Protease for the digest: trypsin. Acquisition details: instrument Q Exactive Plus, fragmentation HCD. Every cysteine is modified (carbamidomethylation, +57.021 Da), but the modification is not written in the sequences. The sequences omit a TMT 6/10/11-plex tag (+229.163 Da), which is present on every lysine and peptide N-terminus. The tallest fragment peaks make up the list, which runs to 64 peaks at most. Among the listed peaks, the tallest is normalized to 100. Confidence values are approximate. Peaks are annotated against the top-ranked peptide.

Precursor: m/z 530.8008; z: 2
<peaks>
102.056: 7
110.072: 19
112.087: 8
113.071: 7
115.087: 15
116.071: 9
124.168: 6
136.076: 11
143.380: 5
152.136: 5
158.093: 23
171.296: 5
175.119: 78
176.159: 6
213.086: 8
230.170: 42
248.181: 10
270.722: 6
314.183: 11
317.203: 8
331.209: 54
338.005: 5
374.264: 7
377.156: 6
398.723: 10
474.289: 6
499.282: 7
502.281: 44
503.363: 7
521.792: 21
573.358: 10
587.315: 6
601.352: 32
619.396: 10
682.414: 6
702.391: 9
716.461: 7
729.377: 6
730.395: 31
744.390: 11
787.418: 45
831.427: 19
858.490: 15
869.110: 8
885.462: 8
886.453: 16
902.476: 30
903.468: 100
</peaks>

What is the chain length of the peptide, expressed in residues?
8 residues.

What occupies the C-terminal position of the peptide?
R (arginine).

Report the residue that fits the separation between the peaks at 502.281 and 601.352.
The residue matching the gap of 99.071 is valine (V), residue mass 99.068.

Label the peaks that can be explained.
175.119 = y1, 331.209 = y3, 787.418 = b6, 502.281 = b3, 230.170 = cleaved tag, 601.352 = b4, 730.395 = b5, 158.093 = y1-NH3, 521.792 = prec-H2O^2, 314.183 = y3-NH3, 573.358 = a4, 317.203 = b1, 112.087 = imm(R-NH3), 102.056 = imm(E), 474.289 = a3

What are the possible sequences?
SGQVEGVR
Chance of being right: 99%

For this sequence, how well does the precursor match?
Calculated m/z: 530.8011; error: -0.5 ppm.

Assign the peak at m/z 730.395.
m/z 730.395 is identified as b5, representing the first 5 residues (SGQVE), charge 1+.

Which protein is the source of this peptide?
Bromodomain and WD repeat-containing protein 1 (BRWD1, A0A8V0YI94), residues 714 to 721.